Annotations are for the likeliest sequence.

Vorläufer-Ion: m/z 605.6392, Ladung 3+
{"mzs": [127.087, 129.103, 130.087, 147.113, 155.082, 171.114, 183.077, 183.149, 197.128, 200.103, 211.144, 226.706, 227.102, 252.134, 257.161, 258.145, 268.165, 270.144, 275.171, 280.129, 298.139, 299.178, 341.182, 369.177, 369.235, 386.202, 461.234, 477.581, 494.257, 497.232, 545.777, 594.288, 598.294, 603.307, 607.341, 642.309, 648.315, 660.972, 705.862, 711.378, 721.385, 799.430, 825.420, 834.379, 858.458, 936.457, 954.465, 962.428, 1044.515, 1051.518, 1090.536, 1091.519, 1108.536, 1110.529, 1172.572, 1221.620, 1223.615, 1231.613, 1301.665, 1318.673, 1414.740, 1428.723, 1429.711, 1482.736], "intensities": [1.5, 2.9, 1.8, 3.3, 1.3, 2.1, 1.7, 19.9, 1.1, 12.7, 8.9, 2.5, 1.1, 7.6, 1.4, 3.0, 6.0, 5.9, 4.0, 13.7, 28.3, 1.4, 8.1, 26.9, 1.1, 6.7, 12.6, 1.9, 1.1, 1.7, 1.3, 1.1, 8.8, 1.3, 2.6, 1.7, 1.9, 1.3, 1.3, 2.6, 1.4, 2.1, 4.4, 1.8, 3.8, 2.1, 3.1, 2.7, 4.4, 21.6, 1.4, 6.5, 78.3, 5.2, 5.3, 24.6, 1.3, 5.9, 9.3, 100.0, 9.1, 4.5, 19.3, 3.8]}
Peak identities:
1318.67  y12
1108.54  y10
298.14  b3
369.18  b4
1221.62  y11
1051.52  y9
183.15  PL-CO internal
1429.71  y13-NH3
280.13  b3-H2O
200.10  AQ internal
461.23  y4
211.14  PL internal
598.29  y5
341.18  a4
386.20  y3-H2O
1091.52  y10-NH3
268.17  PLG internal
270.14  a3
1428.72  y13-H2O
825.42  y7
275.17  y2
147.11  y1
954.47  y8
258.15  y2-NH3
129.10  y1-H2O
711.38  y6
936.46  y8-H2O
171.11  VA internal
130.09  y1-NH3
497.23  b5
127.09  GP-CO internal
257.16  y2-H2O
1090.54  y10-H2O
155.08  GP internal
227.10  PE internal
494.26  PLGPE internal
594.29  b6
Peptide: [-17.0265]-QSVAQPLGPENLHGEQK
Posterior probability: 0.99
Competing matches: none
Molecular formula: C78H123N23O27; Share of listed intensity explained: 84%; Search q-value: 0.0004; Order taken from the database: Q1-V3, G14-E15

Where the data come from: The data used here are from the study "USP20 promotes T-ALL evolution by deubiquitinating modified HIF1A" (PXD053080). Biological source: Homo sapiens. Recorded for this sample: material: cell lysate immunoprecipitate; genotype: USP20-Flag overexpression; treatment: anti-Flag (USP20-Flag) pull-down. Digestion of the proteins employed trypsin. The instrument in this experiment was Orbitrap Exploris 480. These are deconvoluted peaks, so an ion of higher charge, the precursor included, can appear at its 1+ m/z.